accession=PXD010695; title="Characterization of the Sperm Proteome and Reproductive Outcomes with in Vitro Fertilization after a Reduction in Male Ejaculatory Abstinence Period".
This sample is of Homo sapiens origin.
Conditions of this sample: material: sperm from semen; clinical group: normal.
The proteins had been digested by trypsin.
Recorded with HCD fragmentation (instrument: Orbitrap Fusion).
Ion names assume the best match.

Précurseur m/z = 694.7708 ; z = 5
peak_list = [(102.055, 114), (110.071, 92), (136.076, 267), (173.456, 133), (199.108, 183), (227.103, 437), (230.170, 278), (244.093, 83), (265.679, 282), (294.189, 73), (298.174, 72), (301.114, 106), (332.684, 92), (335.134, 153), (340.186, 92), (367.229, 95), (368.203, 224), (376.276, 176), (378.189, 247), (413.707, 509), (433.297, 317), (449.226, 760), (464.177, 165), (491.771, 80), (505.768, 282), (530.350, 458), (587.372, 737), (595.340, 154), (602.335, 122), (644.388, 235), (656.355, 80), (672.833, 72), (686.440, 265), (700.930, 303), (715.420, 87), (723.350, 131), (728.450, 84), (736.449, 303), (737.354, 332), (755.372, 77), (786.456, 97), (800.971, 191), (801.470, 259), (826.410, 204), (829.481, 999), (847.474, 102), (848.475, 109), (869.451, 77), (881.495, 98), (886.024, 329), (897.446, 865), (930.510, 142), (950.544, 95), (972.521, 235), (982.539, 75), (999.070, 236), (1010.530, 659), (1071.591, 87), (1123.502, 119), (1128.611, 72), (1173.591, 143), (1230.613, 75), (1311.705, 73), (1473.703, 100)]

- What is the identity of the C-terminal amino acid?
  K, lysine.

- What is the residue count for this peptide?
  26 residues in total.

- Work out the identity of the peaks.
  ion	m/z
y1	376.276
y2	433.297
y3	530.350
y3++	265.679
y4	587.372
y4++	294.189
y5	686.440
y6	801.470
y7	930.510
y8++	644.388
y9++	700.930
y10++	736.449
y11++	800.971
y12++	829.481
y13++	886.024
y14++	950.544
y15++	999.070
b1	367.229
b3	595.340
b3++	298.174
b4	755.372
b4++	378.189
b5	826.410
b5++	413.707
b6	897.446
b6++	449.226
b7	1010.530
b7++	505.768
b8	1173.591
b9	1230.613
b10++	672.833
b11	1473.703
b11++	737.354
a6	869.451
a7	982.539
EP-CO internal	199.108
EP internal	227.103
NE internal	244.093
GNE internal	301.114
YGN internal	335.134
PEI internal	340.186
YGNE internal	464.177
K[TMT6plex]ED internal	602.335
LK[TMT6plex]ED internal	715.420
immonium E	102.055
immonium H	110.071
immonium Y	136.076
tag ion	230.170

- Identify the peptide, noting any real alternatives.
  [TMT6plex]-HIDC[Carbamidomethyl]AAIYGNEPEIGEALK[TMT6plex]EDVGPGK[TMT6plex] (prob. 99%)

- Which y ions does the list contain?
  y1, y2, y3, y4, y5, y6, y7, y8, y9, y10, y11, y12, y13, y14 and y15.

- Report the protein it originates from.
  Aldo-keto reductase family 1 member A1 (AKR1A1, P14550), residues 43 to 68.

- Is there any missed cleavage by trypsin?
  1, located after K19.